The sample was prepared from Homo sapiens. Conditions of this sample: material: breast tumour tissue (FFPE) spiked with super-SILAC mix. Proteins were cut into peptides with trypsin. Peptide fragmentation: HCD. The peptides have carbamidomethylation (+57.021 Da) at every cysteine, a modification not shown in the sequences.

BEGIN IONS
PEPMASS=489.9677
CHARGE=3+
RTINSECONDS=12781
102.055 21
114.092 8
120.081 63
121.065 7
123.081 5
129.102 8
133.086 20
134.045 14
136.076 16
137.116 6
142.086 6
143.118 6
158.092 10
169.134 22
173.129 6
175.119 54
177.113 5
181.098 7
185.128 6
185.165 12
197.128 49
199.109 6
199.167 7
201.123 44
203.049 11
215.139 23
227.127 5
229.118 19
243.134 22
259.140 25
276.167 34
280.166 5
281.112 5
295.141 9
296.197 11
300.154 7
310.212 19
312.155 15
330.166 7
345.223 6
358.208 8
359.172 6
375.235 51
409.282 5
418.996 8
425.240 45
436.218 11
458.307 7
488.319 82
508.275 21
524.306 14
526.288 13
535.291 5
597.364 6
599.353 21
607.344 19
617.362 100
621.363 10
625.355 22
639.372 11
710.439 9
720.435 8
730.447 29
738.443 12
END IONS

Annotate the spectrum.
175.119 -> y1 +R, 276.167 -> y2 +T, 375.235 -> y3 +V, 488.319 -> y4 +L, 617.362 -> y5 +E, 730.447 -> y6 +I, 197.128 -> b2 +VP, 296.197 -> b3 +V, 409.282 -> b4 +L, 524.306 -> b5 +D, 625.355 -> b6 +T, 738.443 -> b7 +L, 158.092 -> y1-NH3, 259.140 -> y2-NH3, 358.208 -> y3-NH3, 599.353 -> y5-H2O, 607.344 -> b6-H2O, 720.435 -> b7-H2O, 169.134 -> a2, 597.364 -> a6, 173.129 -> int(VT-CO), 201.123 -> int(VT), 215.139 -> int(TL), 229.118 -> int(LD), 243.134 -> int(IE), 310.212 -> int(PVL), 312.155 -> int(LDT-H2O), 330.166 -> int(LDT), 425.240 -> int(PVLD), 526.288 -> int(PVLDT), 639.372 -> int(PVLDTL), 102.055 -> immonium E

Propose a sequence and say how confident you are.
VPVLDTLIELVTR - near certain, 99%

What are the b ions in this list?
b2, b3, b4, b5, b6 and b7.

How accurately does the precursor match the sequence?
+7.1 ppm, based on a calculated m/z of 489.9642.

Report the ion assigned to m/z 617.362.
The m/z 617.362 peak is y5, meaning the last 5 residues (ELVTR), charge 1+.